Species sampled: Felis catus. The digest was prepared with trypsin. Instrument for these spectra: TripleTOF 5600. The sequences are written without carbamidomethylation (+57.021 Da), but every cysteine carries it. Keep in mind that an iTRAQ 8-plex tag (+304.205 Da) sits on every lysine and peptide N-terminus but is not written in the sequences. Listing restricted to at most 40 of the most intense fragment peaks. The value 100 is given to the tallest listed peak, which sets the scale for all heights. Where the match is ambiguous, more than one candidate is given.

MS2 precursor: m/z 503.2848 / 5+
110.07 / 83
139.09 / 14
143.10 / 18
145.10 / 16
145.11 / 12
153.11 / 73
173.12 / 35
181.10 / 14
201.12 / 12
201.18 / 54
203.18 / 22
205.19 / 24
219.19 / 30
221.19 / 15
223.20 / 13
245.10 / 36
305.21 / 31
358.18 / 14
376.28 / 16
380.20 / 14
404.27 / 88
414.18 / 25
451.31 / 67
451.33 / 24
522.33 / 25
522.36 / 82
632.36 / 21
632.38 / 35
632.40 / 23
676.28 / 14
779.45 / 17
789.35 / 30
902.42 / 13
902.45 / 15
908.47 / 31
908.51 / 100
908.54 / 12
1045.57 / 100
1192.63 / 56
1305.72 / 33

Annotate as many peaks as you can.
y1 = 451.33, y2 = 522.36, b3 = 632.38, b4 = 779.45, b5 = 908.51, b6 = 1045.57, b7 = 1192.63, b8 = 1305.72, a1 = 376.28, int TV = 201.12, int PM[Oxidation] = 245.10, int FEH = 414.18, H immonium = 110.07, whole tag = 305.21

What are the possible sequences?
1. VLDFEHFLPM[Oxidation]LQTVAK - 0.99

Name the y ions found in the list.
y1 and y2.

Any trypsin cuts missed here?
Missed cleavages: none.

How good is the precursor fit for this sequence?
Compared with the calculated m/z (503.2877), the error amounts to -5.7 ppm.

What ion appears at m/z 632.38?
The peak at m/z 632.38 is assigned to b3, which represents the first 3 residues (VLD), charge 1+.